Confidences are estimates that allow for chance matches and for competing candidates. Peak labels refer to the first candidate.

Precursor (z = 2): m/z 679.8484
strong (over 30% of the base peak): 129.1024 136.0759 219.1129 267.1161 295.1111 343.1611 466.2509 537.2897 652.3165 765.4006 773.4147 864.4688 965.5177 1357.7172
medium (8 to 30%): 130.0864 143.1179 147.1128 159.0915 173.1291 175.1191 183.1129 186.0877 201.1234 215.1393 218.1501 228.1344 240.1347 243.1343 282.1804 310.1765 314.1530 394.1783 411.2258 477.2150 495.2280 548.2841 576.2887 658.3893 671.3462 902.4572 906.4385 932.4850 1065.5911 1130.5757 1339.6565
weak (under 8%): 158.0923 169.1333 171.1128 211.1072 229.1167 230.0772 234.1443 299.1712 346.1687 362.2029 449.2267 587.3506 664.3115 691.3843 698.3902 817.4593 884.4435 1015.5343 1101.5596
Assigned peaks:
175.12	y1 +R
466.25	y4 +PGH
537.29	y5 +A
652.32	y6 +D
765.40	y7 +I
864.47	y8 +V
965.52	y9 +T
295.11	b2 +YM
394.18	b3 +V
495.23	b4 +T
158.09	y1-NH3
449.23	y4-NH3
477.22	b4-H2O
576.29	b5-H2O
267.12	a2
173.13	VT-CO internal
183.11	VT-H2O internal
201.12	VT internal
229.12	ID internal
136.08	imm(Y)
Top candidate: YMVTVIDAPGHR, very strong
PTMs: none
Molecular formula: C60H95N17O17S
Calculated mass: 1357.6813 Da
Precursor error: +0.7 ppm
Share of listed intensity explained: 57%
Observed mass: 1357.682 Da
Order not fixed by the main ion series: Y1-M2, P9-H11

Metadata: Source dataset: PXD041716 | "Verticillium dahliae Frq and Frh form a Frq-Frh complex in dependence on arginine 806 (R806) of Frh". The sample under study is from Verticillium dahliae JR2. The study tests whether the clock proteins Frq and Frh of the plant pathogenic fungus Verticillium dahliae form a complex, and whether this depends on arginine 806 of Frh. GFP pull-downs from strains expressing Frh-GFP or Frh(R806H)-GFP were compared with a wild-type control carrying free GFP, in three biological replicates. Experimental condition: strain: JR2; material: mycelium; medium: simulated xylem medium; time: 2 days; extract: GFP pull-down eluate. Protease: trypsin. The experiment used Q Exactive HF as its mass spectrometer. Where isotope peaks gave a fragment's charge, it was converted to its singly charged m/z.